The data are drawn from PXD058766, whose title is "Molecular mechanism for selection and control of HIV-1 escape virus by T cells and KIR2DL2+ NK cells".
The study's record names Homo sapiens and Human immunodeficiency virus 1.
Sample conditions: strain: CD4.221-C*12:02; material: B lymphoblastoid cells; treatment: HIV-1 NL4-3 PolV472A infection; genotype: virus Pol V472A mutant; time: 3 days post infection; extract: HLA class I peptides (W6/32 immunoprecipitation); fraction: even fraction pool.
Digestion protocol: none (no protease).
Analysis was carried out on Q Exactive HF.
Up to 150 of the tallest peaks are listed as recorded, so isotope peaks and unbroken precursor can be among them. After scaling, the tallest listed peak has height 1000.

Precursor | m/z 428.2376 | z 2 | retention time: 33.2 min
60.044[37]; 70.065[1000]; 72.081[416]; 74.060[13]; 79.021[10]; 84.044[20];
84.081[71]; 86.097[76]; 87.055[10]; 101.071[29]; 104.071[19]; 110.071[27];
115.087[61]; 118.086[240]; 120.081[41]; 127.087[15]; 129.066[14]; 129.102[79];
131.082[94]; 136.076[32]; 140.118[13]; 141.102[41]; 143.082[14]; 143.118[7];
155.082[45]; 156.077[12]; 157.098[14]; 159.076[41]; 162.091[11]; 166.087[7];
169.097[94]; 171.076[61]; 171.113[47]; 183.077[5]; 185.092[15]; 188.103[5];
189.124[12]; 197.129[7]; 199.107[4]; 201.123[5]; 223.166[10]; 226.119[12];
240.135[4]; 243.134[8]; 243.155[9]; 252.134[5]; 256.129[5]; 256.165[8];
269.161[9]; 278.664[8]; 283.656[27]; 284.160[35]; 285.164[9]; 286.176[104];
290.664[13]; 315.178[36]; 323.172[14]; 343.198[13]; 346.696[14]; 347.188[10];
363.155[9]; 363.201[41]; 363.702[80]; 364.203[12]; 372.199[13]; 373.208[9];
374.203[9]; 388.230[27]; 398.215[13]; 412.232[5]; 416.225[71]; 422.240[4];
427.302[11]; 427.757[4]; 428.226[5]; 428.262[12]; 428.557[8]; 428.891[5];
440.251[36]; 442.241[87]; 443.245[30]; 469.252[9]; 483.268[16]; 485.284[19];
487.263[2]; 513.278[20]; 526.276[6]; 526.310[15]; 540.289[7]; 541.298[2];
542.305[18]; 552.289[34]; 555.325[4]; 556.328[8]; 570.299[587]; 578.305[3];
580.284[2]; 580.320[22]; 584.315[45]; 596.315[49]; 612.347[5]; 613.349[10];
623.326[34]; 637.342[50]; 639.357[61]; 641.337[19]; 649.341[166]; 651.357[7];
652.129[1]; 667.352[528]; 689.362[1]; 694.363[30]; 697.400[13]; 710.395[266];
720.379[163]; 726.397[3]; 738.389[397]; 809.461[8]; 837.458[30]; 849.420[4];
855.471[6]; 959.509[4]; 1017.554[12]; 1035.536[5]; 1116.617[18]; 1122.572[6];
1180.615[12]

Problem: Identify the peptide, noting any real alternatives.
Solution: {"SARTPGPAV": "near certain, 99%"}

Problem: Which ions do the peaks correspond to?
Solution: y1 (118.086), y2 (189.124), y3 (286.176), y4 (343.198), y5 (440.251), y7 (697.400), b2 (159.076), b3 (315.178), b4 (416.225), b5 (513.278), b6 (570.299), b7 (667.352), b8 (738.389), y2-H2O (171.113), b4-H2O (398.215), b6-H2O (552.289), b7-H2O (649.341), b8-H2O (720.379), a1 (60.044), a2 (131.082), a4 (388.230), a5 (485.284), a6 (542.305), a7 (639.357), a8 (710.395), p (855.471), int(PG-CO) (127.087), int(PA-CO) (141.102), int(PG) (155.082), int(PA) (169.097), int(TP) (199.107), int(GPA) (226.119), int(PGP) (252.134), int(TPG) (256.129), int(PGPA) (323.172), int(RTPG) (412.232), imm(P) (70.065), imm(V) (72.081), imm(T) (74.060)

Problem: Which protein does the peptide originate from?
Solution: Cytochrome c oxidase subunit 5A, mitochondrial (COX5A, P20674, Homo sapiens), residues 25 to 33.

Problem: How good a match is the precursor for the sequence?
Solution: Compared with the calculated m/z (428.2378), the error amounts to -0.4 ppm.

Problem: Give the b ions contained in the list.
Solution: b2, b3, b4, b5, b6, b7 and b8.

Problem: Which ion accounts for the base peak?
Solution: At m/z 70.065 the ion is imm(P), which denotes the immonium ion of proline.